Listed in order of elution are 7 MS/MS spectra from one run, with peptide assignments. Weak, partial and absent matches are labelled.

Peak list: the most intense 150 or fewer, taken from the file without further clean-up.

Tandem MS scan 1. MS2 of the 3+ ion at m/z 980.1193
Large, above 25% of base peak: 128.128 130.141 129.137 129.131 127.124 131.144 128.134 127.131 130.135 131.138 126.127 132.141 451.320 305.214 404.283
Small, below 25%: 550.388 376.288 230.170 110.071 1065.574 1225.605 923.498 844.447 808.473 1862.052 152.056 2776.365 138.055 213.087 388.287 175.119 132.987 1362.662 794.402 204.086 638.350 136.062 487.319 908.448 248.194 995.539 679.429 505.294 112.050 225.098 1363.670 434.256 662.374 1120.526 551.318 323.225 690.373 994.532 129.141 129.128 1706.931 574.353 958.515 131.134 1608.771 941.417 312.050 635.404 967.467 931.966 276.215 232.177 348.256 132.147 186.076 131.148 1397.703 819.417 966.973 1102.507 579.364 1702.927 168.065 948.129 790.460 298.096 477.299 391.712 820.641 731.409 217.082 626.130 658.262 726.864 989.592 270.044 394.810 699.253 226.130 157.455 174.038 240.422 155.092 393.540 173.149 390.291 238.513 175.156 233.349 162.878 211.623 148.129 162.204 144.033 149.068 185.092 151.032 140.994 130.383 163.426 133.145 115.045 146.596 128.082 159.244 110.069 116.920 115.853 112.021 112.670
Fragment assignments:
mz,ion
451.320,y1 +K(+304.21)
550.388,y2 +V
679.429,y3 +E
808.473,y4 +E
923.498,y5 +D
994.532,y6 +A
1065.574,y7 +A
1225.605,y8 +C(+57.02)
1362.662,y9 +H
966.973,y15^2+
404.283,b1 +(+304.21)-V
551.318,b2 +M(+15.99)
638.350,b3 +S
790.460,y4-18
487.319,b2-64
574.353,b3-64
794.402,b5-98
908.448,b6-98
1120.526,b8-98
376.288,a1
185.092,int PD-28
213.087,int PD
225.098,int SH
298.096,int HC(+57.02)
110.071,imm. H
305.214,tag ion
126.127,reporter
127.124,reporter
127.131,reporter
128.128,reporter
128.134,reporter
129.128,reporter
129.131,reporter
129.137,reporter
129.141,reporter
130.135,reporter
130.141,reporter
131.134,reporter
131.138,reporter
131.144,reporter
131.148,reporter
132.141,reporter
132.147,reporter
133.145,reporter
967.467,y15^2+ iso1
1363.670,y9 iso1
Best hit: (+304.21)-VM(+15.99)SSS(+79.97)NPDLTGSHC(+57.02)AADEEVK(+304.21)
Posterior probability: 0.50
Lower-ranked matches: (+304.21)-VM(+15.99)SS(+79.97)SNPDLTGSHC(+57.02)AADEEVK(+304.21) - 0.45
Positional isomers that this scan does not fully resolve.
Precursor neutral mass: 2937.336 Da

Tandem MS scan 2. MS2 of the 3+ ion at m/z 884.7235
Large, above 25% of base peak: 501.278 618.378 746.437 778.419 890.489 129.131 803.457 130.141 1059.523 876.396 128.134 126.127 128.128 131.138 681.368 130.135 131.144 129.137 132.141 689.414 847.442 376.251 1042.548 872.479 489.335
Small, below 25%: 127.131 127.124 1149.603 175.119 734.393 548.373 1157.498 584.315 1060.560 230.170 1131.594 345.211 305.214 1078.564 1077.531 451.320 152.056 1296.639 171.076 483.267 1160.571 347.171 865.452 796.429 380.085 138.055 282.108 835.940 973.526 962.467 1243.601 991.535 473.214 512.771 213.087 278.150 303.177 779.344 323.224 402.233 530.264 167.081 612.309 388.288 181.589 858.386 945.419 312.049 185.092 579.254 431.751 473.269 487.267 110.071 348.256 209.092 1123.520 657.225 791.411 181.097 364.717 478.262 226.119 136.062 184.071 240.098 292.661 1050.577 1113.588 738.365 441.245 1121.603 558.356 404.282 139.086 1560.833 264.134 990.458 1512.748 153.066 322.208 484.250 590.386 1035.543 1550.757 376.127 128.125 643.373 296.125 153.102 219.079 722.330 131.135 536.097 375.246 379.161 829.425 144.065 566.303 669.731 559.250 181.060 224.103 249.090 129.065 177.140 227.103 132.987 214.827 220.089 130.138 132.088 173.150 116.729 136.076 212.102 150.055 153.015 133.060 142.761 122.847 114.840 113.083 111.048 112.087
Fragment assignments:
mz,ion
175.119,y1 +R
303.177,y2 +Q
501.278,y4 +PT
779.344,y6 +PT(+79.97)
876.396,y7 +P
376.251,b1 +(+304.21)-A
489.335,b2 +L
618.378,b3 +E
689.414,b4 +A
746.437,b5 +G
803.457,b6 +G
890.489,b7 +S
991.535,b8 +T
1078.564,b9 +S
1149.603,b10 +A
1296.639,b11 +M(+15.99)
483.267,y4-18
484.250,y4-17
584.315,y5-98
292.661,y5-98^2+
681.368,y6-98
778.419,y7-98
858.386,y7-18
945.419,y8-98
473.214,y8-98^2+
1157.498,y10-98
579.254,y10-98^2+
872.479,b7-18
973.526,b8-18
1060.560,b9-18
1131.594,b10-18
348.256,a1
590.386,a3
1050.577,a9
129.065,int AG
185.092,int PD-28
213.087,int PD
219.079,int AM(+15.99)
249.090,int M(+15.99)T
376.127,int PPT(+79.97)
380.085,int PDS(+79.97)
112.087,imm. R-17
305.214,tag ion
126.127,reporter
127.124,reporter
127.131,reporter
128.125,reporter
128.128,reporter
128.134,reporter
129.131,reporter
129.137,reporter
130.135,reporter
130.138,reporter
130.141,reporter
131.135,reporter
131.138,reporter
131.144,reporter
132.141,reporter
Best hit: (+304.21)-ALEAGGSTSAM(+15.99)TPDS(+79.97)PPT(+79.97)PTQR
Posterior probability: 0.80
Lower-ranked matches: (+304.21)-ALEAGGSTSAM(+15.99)T(+79.97)PDSPPT(+79.97)PTQR - 0.15
Positional isomers that this scan does not fully resolve.
Precursor neutral mass: 2651.149 Da

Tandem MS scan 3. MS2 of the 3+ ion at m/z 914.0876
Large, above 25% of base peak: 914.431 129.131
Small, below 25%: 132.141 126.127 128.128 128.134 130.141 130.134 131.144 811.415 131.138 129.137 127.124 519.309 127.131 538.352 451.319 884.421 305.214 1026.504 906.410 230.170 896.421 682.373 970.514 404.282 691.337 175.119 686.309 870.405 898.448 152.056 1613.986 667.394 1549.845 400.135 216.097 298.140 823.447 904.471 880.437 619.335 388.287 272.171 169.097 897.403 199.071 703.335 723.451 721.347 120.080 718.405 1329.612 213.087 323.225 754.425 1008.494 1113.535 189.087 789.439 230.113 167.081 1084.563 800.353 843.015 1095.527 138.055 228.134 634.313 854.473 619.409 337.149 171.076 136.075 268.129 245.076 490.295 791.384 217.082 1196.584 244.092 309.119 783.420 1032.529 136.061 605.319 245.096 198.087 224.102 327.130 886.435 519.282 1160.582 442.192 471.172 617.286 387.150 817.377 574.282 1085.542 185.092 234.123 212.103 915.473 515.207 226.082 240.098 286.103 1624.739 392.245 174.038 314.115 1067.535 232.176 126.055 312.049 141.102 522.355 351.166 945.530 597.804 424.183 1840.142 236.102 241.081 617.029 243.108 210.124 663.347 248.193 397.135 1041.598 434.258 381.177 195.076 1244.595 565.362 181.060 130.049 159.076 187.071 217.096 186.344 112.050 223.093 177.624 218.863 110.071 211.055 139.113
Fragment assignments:
mz,ion
451.319,y1 +K(+304.21)
538.352,y2 +S
667.394,y3 +E
754.425,y4 +S
404.282,b1 +(+304.21)-V
519.309,b2 +D
682.373,b3 +Y
811.415,b4 +E
898.448,b5 +S
1026.504,b6 +Q
1113.535,b7 +S
1329.612,b9 +TD
823.447,y5-98
970.514,y6-98
1084.563,y7-98
880.437,b5-18
1008.494,b6-18
1095.527,b7-18
1196.584,b8-18
783.420,a4
1085.542,a7
120.080,imm. F
136.075,imm. Y
305.214,tag ion
126.127,reporter
127.124,reporter
127.131,reporter
128.128,reporter
128.134,reporter
129.131,reporter
129.137,reporter
130.134,reporter
130.141,reporter
131.138,reporter
131.144,reporter
132.141,reporter
Best hit: (+304.21)-VDYESQSTDTQNFS(+79.97)SESK(+304.21)
Posterior probability: 0.95
Lower-ranked matches: none
Mods: a TMTpro tag on the N-terminus, phosphorylation on S14 and a TMTpro tag on K18; Monoisotopic mass: 2739.2410 Da; Precursor neutral mass: 2739.241 Da

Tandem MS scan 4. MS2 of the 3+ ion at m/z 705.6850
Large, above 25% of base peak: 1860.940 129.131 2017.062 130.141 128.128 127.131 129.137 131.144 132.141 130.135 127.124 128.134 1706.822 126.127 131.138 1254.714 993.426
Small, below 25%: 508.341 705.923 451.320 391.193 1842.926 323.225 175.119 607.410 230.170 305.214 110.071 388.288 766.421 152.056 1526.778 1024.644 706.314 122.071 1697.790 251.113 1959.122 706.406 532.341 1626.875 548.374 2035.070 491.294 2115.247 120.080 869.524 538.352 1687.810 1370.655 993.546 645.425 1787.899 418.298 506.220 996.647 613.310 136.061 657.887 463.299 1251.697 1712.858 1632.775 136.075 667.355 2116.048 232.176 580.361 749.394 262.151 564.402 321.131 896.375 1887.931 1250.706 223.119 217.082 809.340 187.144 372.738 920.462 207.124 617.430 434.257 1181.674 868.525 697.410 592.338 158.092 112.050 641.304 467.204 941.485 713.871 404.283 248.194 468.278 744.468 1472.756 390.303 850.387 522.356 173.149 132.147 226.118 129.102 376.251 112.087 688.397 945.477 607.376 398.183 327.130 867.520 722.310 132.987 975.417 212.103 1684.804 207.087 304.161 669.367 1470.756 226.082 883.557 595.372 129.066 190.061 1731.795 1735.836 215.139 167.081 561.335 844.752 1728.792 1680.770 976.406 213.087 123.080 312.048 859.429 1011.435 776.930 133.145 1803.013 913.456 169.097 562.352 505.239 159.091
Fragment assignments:
mz,ion
175.119,y1 +R
304.161,y2 +E
391.193,y3 +S
506.220,y4 +D
491.294,b1 +(+304.21)-W
592.338,b2 +T
1024.644,b3 +K(+304.21)
158.092,y1-17
722.310,y6-98
809.340,y7-98
896.375,y8-98
993.426,y9-98
1526.778,y11-98
1626.875,b9-98
463.299,a1
996.647,a3
112.087,imm. R-17
120.080,imm. F
159.091,imm. W
305.214,tag ion
126.127,reporter
127.124,reporter
127.131,reporter
128.128,reporter
128.134,reporter
129.131,reporter
129.137,reporter
130.135,reporter
130.141,reporter
131.138,reporter
131.144,reporter
132.141,reporter
132.147,reporter
133.145,reporter
Best hit: (+304.21)-WTK(+304.21)PSSFS(+79.97)DSER
Posterior probability: 0.70
Lower-ranked matches: (+304.21)-WTK(+304.21)PSS(+79.97)FSDSER - 0.20; (+304.21)-WTK(+304.21)PS(+79.97)SFSDSER - 0.05
Positional isomers that this scan does not fully resolve.
Precursor neutral mass: 2114.033 Da

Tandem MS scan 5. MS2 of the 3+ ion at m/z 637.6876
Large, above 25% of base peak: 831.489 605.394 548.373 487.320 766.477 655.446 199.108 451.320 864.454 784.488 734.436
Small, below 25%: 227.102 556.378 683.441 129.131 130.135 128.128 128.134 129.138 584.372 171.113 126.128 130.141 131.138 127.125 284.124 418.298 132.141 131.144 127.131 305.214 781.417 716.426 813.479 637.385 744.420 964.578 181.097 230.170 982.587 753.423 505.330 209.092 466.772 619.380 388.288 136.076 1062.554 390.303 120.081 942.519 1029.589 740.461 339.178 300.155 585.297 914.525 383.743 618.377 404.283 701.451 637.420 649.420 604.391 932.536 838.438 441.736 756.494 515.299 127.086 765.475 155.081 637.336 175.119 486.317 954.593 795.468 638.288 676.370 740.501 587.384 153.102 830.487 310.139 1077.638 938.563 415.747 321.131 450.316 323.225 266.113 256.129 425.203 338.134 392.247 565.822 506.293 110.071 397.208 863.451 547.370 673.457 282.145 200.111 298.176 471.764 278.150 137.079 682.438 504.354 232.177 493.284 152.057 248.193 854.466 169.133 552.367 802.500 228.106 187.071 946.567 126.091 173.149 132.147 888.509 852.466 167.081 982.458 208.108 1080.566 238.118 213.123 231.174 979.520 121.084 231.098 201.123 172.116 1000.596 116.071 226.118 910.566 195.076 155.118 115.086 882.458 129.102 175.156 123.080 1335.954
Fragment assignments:
mz,ion
451.320,y1 +K(+304.21)
548.373,y2 +P
605.394,y3 +G
734.436,y4 +E
831.489,y5 +P
932.536,y6 +T
466.772,y6^2+
1029.589,y7 +P
515.299,y7^2+
565.822,y8^2+ +T
418.298,b1 +(+304.21)-L
585.297,b2 +S(+79.97)
781.417,b4 +PV
882.458,b5 +T
979.520,b6 +P
1080.566,b7 +T
587.384,y3-18
716.426,y4-18
813.479,y5-18
914.525,y6-18
506.293,y7-18^2+
487.320,b2-98
584.372,b3-98
683.441,b4-98
784.488,b5-98
864.454,b5-18
982.587,b7-98
1062.554,b7-18
390.303,a1
753.423,a4
854.466,a5
127.086,int GP-28
155.081,int GP
171.113,int TP-28
181.097,int TP-18
187.071,int EG
199.108,int TP
201.123,int VT
209.092,int PE-18
227.102,int PE
266.113,int PEG-18
282.145,int TPT-18
284.124,int PEG
298.176,int PVT
300.155,int TPT
397.208,int TPTP
425.203,int PTPE
305.214,tag ion
126.128,reporter
127.125,reporter
127.131,reporter
128.128,reporter
128.134,reporter
129.131,reporter
129.138,reporter
130.135,reporter
130.141,reporter
131.138,reporter
131.144,reporter
132.141,reporter
132.147,reporter
172.116,int TP-28 iso1
200.111,int TP iso1
228.106,int PE iso1
Best hit: (+304.21)-LS(+79.97)PVTPTPEGPK(+304.21)
Posterior probability: 0.99
Lower-ranked matches: none
Mods: a TMTpro tag on the N-terminus, phosphorylation on S2 and a TMTpro tag on K12; Monoisotopic mass: 1910.0411 Da; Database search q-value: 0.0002; Precursor neutral mass: 1910.041 Da

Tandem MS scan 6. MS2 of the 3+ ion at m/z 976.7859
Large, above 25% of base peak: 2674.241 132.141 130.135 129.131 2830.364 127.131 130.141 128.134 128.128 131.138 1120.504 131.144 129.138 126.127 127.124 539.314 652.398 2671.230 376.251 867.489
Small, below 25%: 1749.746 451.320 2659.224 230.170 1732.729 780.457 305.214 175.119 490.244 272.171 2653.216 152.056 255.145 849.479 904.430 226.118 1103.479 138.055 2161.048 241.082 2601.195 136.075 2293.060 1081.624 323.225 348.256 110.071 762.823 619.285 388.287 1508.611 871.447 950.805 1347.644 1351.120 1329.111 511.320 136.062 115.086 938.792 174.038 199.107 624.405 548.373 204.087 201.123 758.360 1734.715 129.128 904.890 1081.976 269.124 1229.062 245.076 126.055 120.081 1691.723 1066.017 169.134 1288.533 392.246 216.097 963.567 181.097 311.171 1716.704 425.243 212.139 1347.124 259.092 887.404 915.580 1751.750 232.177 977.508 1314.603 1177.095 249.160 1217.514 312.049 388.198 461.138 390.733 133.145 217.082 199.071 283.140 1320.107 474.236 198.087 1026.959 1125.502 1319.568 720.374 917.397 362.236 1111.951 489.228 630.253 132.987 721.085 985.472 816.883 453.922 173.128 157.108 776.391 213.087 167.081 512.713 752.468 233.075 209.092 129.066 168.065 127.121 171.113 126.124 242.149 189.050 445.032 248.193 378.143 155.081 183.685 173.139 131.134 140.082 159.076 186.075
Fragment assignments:
mz,ion
175.119,y1 +R
272.171,y2 +P
490.244,y4 +SM
619.285,y5 +E
388.198,y6^2+ +R
904.430,y7 +E
1120.504,y9 +SE
376.251,b1 +(+304.21)-A
539.314,b2 +Y
652.398,b3 +L
780.457,b4 +Q
867.489,b5 +S
1081.624,b7 +IT
157.108,y1-18
255.145,y2-17
758.360,y6-17
887.404,y7-17
1103.479,y9-17
1217.514,y10-18
762.823,y13-98^2+
1749.746,y15-98
849.479,b5-18
348.256,a1
511.320,a2
624.405,a3
283.140,int PQG
136.075,imm. Y
305.214,tag ion
126.124,reporter
126.127,reporter
127.121,reporter
127.124,reporter
127.131,reporter
128.128,reporter
128.134,reporter
129.128,reporter
129.131,reporter
129.138,reporter
130.135,reporter
130.141,reporter
131.134,reporter
131.138,reporter
131.144,reporter
132.141,reporter
133.145,reporter
Best hit: (+304.21)-AYLQSITPQGYS(+79.97)DSEERESMPR
Posterior probability: 0.98
Lower-ranked matches: none
Mods: a TMTpro tag on the N-terminus and phosphorylation on S12; Monoisotopic mass: 2927.3333 Da; Precursor neutral mass: 2927.336 Da

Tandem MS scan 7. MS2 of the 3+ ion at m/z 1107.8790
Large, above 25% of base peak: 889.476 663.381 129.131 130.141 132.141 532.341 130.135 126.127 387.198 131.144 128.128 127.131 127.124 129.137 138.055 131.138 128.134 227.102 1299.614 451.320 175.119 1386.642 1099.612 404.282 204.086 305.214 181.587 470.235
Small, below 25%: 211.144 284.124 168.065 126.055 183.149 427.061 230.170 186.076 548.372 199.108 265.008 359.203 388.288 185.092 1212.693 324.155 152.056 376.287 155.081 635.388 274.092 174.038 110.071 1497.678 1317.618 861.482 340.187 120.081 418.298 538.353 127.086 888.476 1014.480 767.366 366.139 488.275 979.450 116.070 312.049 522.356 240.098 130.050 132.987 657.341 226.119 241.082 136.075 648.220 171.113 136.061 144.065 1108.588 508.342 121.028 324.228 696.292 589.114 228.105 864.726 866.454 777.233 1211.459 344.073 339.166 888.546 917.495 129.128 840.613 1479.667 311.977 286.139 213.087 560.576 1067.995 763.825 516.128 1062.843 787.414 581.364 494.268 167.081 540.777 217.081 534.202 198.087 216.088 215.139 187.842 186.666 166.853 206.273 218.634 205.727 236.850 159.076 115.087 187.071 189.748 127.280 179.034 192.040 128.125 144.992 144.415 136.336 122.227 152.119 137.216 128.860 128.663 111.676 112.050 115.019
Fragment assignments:
mz,ion
175.119,y1 +R
387.198,y3 +PD
404.282,b1 +(+304.21)-V
532.341,b2 +Q
663.381,b3 +M
889.476,b5 +PE
1099.612,b7 +PL
1212.693,b8 +L
470.235,y4-98
1014.480,y9-98
1299.614,y12-98
1386.642,y13-98
376.287,a1
635.388,a3
861.482,a5
127.086,int GP-28
155.081,int GP
159.076,int TG
167.081,int SP-18
171.113,int PT-28
183.149,int PL-28
185.092,int SP
199.108,int PT
211.144,int PL
213.087,int PD
215.139,int LT
227.102,int PE
284.124,int GPE
286.139,int SPT
324.155,int PEP
324.228,int PLL
340.187,int EPL
305.214,tag ion
126.127,reporter
127.124,reporter
127.131,reporter
128.125,reporter
128.128,reporter
128.134,reporter
129.128,reporter
129.131,reporter
129.137,reporter
130.135,reporter
130.141,reporter
131.138,reporter
131.144,reporter
132.141,reporter
228.105,int PE iso1
Best hit: (+304.21)-VQMPEPLLTGPEIQSPTSTEQSVT(+79.97)PDR
Posterior probability: 0.85
Lower-ranked matches: something unlisted - 0.15
Mods: a TMTpro tag on the N-terminus and phosphorylation on T24; Monoisotopic mass: 3320.6172 Da; Precursor neutral mass: 3320.615 Da

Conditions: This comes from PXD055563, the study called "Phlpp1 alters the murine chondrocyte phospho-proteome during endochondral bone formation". Organism: Mus musculus. The sample: material: chondrocytes; extract: phosphopeptide enriched (Fe-NTA); fraction: 10. The protease used was trypsin. Measurements were performed with Orbitrap Fusion Lumos as the instrument.